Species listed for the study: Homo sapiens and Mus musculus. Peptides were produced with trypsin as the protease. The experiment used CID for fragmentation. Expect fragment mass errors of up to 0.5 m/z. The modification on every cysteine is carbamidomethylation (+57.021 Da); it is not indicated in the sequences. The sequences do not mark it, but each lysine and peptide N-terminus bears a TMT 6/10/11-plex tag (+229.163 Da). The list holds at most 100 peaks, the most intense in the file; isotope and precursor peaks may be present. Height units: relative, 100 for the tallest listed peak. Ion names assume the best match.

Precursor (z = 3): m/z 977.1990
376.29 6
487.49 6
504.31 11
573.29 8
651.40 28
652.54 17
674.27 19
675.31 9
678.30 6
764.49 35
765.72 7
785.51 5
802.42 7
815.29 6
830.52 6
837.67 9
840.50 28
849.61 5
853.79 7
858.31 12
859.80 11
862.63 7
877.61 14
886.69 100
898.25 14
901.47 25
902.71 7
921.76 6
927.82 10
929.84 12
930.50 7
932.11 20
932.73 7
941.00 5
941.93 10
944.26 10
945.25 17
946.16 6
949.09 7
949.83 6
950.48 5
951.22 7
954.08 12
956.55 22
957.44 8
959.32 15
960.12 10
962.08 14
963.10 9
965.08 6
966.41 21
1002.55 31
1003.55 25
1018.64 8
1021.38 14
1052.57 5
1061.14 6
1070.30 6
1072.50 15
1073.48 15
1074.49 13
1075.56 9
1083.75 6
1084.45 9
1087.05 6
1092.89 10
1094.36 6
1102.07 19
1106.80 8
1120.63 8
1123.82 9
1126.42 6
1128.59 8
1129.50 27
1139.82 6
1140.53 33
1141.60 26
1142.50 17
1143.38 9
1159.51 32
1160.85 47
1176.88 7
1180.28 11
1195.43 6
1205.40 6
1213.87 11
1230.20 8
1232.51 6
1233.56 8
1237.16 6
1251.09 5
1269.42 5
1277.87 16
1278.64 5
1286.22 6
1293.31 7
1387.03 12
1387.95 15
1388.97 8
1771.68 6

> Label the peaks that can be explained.
376.29 y1, 504.31 y2, 573.29 b3, 651.40 y3, 674.27 b4, 675.31 b4 isotope, 764.49 y4, 837.67 y12++, 840.50 b6-H2O or b14-H2O++, 849.61 b14++, 858.31 b6, 901.47 y5, 929.84 y14++, 1002.55 y6, 1072.50 b8, 1128.59 y18++, 1140.53 b19++, 1159.51 b9, 1213.87 b20++, 1232.51 y8, 1277.87 b21++

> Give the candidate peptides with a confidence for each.
LETTPSITSPPENTMVTHLFQK
How sure: firm, 99%

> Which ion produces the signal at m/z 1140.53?
Ion: b19++. m/z: 1140.53. Corresponds to the first 19 residues (LETTPSITSPPENTMVTHL), charge 2+.

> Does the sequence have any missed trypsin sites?
None present.

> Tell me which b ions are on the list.
b3, b4, b6, b8, b9, b14, b19, b20 and b21.

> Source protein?
Serine/threonine-protein phosphatase 6 regulatory subunit 2 (Ppp6r2, Q8R3Q2, Mus musculus), residues 430 to 451.